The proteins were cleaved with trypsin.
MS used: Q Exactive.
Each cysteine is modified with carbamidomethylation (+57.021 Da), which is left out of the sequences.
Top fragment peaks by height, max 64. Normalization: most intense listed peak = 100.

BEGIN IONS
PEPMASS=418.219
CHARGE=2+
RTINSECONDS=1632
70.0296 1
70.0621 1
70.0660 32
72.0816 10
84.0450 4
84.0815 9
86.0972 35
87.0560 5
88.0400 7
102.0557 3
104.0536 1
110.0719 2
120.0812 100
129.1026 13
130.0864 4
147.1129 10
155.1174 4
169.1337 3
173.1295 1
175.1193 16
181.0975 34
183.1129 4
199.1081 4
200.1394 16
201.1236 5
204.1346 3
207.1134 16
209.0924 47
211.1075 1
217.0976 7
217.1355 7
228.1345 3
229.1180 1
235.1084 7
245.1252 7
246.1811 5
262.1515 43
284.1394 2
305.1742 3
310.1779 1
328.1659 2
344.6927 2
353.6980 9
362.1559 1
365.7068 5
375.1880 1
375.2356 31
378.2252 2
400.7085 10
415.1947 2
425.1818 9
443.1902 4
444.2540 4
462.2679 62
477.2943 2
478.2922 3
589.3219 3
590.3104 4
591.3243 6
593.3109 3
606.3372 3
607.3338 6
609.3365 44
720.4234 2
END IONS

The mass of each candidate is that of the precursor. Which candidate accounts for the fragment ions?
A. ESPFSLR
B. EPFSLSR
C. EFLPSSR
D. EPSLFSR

B (EPFSLSR). Looking at matched b and y ions, we get 4 for A, 7 for B, 3 for C and 5 for D.

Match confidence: 0.99
Ion assignments: 175.12 [y1]; 262.15 [y2]; 375.24 [y3]; 462.27 [y4]; 609.34 [y5]; 305.17 [y5^2]; 353.70 [y6^2]; 245.13 [y2-NH3]; 444.25 [y4-H2O]; 591.32 [y5-H2O]; 344.69 [y6-H2O^2]; 209.09 [b2-H2O]; 443.19 [b4-H2O]; 102.06 [a1]; 199.11 [a2]; 173.13 [SL-CO internal]; 183.11 [SL-H2O internal]; 201.12 [SL internal]; 207.11 [FS-CO internal]; 217.10 [FS-H2O internal]; 235.11 [FS internal]; 70.07 [P immonium]; 84.05 [E-H2O immonium]; 86.10 [L/I immonium]; 120.08 [F immonium]